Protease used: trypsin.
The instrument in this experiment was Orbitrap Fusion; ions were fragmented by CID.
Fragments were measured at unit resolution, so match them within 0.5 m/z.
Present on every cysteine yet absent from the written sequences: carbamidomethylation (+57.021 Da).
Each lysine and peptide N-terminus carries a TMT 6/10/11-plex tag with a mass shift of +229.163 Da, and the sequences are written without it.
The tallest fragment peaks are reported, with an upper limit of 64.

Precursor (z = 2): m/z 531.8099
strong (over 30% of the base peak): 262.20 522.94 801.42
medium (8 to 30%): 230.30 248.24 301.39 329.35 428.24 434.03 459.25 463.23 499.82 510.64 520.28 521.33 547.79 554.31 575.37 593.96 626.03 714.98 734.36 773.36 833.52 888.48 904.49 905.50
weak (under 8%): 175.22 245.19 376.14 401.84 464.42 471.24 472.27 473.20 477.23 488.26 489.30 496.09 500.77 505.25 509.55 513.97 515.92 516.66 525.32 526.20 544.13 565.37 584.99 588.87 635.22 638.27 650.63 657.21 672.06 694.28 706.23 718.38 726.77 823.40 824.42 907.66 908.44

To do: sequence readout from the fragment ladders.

Charge 2+ and m/z 531.8099 put the neutral mass of the precursor at 1061.605 Da.

For the y series, read from the C-terminus and start from water plus a proton (19.018):
y1 175.22: +156.20 = R
y2 262.20: +86.98 = S
y4 488.26: +226.06 = tentatively E + P, or L/I + L/I, order unknown
y5 635.22: +146.96 = F
y6 734.36: +99.14 = V
Last y ion to whole peptide (MH+): 328.25 = V with the terminal +229.16

b series from the N-terminal end, starting value H+ (1.007):
b1 329.35: +328.34 = V with the terminal +229.16
b2 428.24: +98.89 = V
b3 575.37: +147.13 = F
b5 801.42: +226.05 = tentatively E + P, or L/I + L/I, order unknown
b6 888.48: +87.06 = S
What remains between the final b ion and the whole peptide (MH+, less water)? 156.12 = R

These singly charged ions give only part of the sequence: VVF<226.05>SR.

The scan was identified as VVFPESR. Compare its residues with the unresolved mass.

Gap 226.05 -> PE (226.095)
Calculated mass 1061.607 Da; observed 1061.605 Da.

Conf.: almost certain
Ion assignments:
- y1, 175.22
- y2, 262.20
- y4, 488.26
- y5, 635.22
- y6, 734.36
- b1, 329.35
- b2, 428.24
- b3, 575.37
- b5, 801.42
- b6, 888.48
- y4-NH3, 471.24
- prec-H2O++, 522.94